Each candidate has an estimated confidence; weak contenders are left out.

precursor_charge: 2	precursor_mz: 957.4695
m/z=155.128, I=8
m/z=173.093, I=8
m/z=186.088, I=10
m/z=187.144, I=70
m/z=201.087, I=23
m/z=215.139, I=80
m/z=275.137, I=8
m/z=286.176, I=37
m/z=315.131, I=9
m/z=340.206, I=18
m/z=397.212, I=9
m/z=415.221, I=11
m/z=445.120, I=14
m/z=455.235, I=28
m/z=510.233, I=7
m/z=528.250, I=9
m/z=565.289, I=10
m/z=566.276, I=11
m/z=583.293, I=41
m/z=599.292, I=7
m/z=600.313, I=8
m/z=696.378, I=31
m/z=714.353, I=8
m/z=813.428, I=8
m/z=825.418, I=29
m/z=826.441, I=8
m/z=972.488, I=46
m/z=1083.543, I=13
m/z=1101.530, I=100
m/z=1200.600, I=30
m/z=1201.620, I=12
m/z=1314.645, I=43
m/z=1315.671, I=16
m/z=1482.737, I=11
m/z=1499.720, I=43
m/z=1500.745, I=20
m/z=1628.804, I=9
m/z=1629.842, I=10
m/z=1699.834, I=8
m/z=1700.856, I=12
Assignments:
- y9, 1101.530
- b2, 215.139
- a2, 187.144
- y8, 972.488
- y13, 1499.720
- y11, 1314.645
- y5, 583.293
- b3, 286.176
- y6, 696.378
- y10, 1200.600
- y7, 825.418
- y4, 455.235
- internal AE, 201.087
- y13 iso1, 1500.745
- y3, 340.206
- y11 iso1, 1315.671
- y10 iso1, 1201.620
- y15 iso1, 1700.856
- y5-NH3, 566.276
- b4, 415.221
- internal GQ, 186.088
- y5-H2O, 565.289
- internal EGQ, 315.131
- b4-H2O, 397.212
- internal AE-CO, 173.093
- y1, 155.128
- y15, 1699.834
- b7, 714.353
Proposed peptides: {"TLAEGQNVEFEIQDGQK[+8.0142]": "confident, 99%"}
Formula: C75[13C]6H128N20[15N]2O31; Monoisotopic mass: 1912.9258 Da; Mass error: -0.7 ppm; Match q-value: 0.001; Protein: Cold shock-like protein CspC (cspC, P0A9Y8)

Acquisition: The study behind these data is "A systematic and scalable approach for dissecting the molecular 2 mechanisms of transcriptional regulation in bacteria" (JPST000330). Source organism: Escherichia coli. The digest was prepared with trypsin. The fragmentation method was HCD, and the measurements were made on LTQ Orbitrap Elite.